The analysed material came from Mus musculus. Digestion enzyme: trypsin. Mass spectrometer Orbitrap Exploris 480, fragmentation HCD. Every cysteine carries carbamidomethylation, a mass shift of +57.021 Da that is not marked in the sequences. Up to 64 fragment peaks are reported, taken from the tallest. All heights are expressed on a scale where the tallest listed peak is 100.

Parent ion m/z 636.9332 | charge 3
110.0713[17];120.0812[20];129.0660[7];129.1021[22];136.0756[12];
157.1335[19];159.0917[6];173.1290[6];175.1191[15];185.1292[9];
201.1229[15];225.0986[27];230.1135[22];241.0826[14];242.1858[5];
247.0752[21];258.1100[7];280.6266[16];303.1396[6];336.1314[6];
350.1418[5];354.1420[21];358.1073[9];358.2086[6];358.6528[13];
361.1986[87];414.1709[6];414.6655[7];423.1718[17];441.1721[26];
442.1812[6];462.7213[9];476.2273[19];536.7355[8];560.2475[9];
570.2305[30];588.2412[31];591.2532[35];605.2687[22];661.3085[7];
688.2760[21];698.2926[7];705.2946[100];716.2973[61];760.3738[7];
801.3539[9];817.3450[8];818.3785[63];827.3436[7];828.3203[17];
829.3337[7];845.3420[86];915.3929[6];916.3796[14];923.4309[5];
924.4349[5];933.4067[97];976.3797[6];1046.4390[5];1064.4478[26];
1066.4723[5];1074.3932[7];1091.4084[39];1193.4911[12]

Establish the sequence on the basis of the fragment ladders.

The precursor sits at m/z 636.9332 with charge 3+, so the neutral mass is 1907.778 Da.

y series | from C-terminus | start H2O + H+ (19.018):
y1 175.1191: +156.1013 = R
y2 361.1986: +186.0795 = W
y3 476.2273: +115.0287 = D
y4 591.2532: +115.0259 = D
y5 705.2946: +114.0414 = N
y6 818.3785: +113.0839 = L/I
y7 933.4067: +115.0282 = D
y8 1064.4478: +131.0411 = M
y9 1193.4911: +129.0433 = E
Spacing between the final y ion and MH+: 715.29 = a stretch of undetermined residues

From the N-terminus, the b series, with one proton (1.007) as its origin:
b2 225.0986: +224.0913 = perhaps H + S (order unknown)
b3 354.1420: +129.0434 = E
b4 441.1721: +87.0301 = S
b5 588.2412: +147.0691 = F
b6 716.2973: +128.0561 = Q
b7 845.3420: +129.0447 = E
b8 976.3797: +131.0377 = M
b9 1091.4084: +115.0287 = D

Together the steps give <224.0913>ESFQEMDLNDDWR, with each open stretch written as its mass. L = Leu or Ile.

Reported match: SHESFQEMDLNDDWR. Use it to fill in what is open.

The gap of 224.0913 is SH, calculated 224.091.
Total: 1907.774 Da calculated, 1907.778 Da from the precursor.

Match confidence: 0.99
Fragment matches: 175.1191 -> y1, 361.1986 -> y2, 476.2273 -> y3, 591.2532 -> y4, 705.2946 -> y5, 818.3785 -> y6, 933.4067 -> y7, 1064.4478 -> y8, 1193.4911 -> y9, 225.0986 -> b2, 354.1420 -> b3, 441.1721 -> b4, 588.2412 -> b5, 716.2973 -> b6, 358.6528 -> b6(2+), 845.3420 -> b7, 423.1718 -> b7(2+), 976.3797 -> b8, 1091.4084 -> b9, 688.2760 -> y5-17, 801.3539 -> y6-17, 915.3929 -> y7-18, 916.3796 -> y7-17, 1046.4390 -> y8-18, 336.1314 -> b3-18, 570.2305 -> b5-18, 698.2926 -> b6-18, 350.1418 -> b6-17(2+), 828.3203 -> b7-17, 414.1709 -> b7-18(2+), 414.6655 -> b7-17(2+), 1074.3932 -> b9-17, 560.2475 -> a5, 817.3450 -> a7, 230.1135 -> internal QE-28, 247.0752 -> internal MD, 258.1100 -> internal QE, 110.0713 -> immonium H, 120.0812 -> immonium F, 159.0917 -> immonium W